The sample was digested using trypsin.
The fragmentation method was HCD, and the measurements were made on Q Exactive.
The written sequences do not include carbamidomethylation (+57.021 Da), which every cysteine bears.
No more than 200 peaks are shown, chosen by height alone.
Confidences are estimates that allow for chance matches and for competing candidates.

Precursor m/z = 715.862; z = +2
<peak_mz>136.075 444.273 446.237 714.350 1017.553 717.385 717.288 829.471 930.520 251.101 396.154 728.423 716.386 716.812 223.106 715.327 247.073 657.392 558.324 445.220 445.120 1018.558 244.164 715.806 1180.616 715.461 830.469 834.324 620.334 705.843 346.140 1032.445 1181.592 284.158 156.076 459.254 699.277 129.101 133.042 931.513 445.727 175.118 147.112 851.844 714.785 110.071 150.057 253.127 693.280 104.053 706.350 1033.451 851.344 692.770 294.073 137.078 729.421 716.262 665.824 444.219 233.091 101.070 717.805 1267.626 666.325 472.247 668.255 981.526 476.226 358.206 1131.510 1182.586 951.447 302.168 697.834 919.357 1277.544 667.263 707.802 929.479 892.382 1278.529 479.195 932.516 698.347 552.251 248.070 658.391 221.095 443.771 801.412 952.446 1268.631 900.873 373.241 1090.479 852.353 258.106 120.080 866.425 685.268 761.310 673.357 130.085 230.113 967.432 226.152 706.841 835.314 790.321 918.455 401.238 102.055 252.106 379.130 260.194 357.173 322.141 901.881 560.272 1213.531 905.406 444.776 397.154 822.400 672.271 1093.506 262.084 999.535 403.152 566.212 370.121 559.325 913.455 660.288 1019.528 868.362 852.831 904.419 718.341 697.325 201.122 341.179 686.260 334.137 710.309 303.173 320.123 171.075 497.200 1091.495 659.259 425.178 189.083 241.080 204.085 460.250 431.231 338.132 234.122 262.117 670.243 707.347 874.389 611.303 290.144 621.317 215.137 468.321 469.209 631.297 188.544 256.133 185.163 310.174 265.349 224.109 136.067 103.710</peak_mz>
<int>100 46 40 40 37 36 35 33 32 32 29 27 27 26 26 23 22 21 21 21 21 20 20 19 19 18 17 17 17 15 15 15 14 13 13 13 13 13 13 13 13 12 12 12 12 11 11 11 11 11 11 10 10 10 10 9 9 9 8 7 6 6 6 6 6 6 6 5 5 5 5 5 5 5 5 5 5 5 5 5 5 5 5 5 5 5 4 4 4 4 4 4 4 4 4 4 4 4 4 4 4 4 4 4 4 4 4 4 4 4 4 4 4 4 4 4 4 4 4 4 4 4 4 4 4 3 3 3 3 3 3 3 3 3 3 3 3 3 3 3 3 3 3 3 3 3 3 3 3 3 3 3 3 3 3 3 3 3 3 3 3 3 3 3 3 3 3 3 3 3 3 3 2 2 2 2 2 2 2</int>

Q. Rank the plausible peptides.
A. YSYSTTAVVTNPK
Confidence in the match: very strong

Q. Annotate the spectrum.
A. 129.10: y_1-H2O | 130.09: y_1-NH3 | 136.08: imm(Y) | 137.08: imm(Y) isotope | 147.11: y_1 | 223.11: a_2 | 224.11: a_2 isotope | 226.15: y_2-H2O | 233.09: b_2-H2O | 244.16: y_2 | 251.10: b_2 | 252.11: b_2 isotope | 320.12: int. SYS-H2O | 338.13: int. SYS | 341.18: y_3-NH3 | 358.21: y_3 | 396.15: b_3-H2O | 397.15: b_3-H2O isotope | 459.25: y_4 | 558.32: y_5 | 559.33: y_5 isotope | 657.39: y_6 | 658.39: y_6 isotope | 728.42: y_7 | 729.42: y_7 isotope | 829.47: y_8 | 830.47: y_8 isotope | 930.52: y_9 | 999.54: y_10-H2O | 1017.55: y_10 | 1018.56: y_10 isotope | 1180.62: y_11

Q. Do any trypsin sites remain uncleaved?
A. There are none.

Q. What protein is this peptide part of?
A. Transthyretin (TTR, P02766), residues 134 to 146.

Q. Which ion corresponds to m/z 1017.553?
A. The ion y_10 accounts for m/z 1017.553: the last 10 residues (STTAVVTNPK), charge 1+.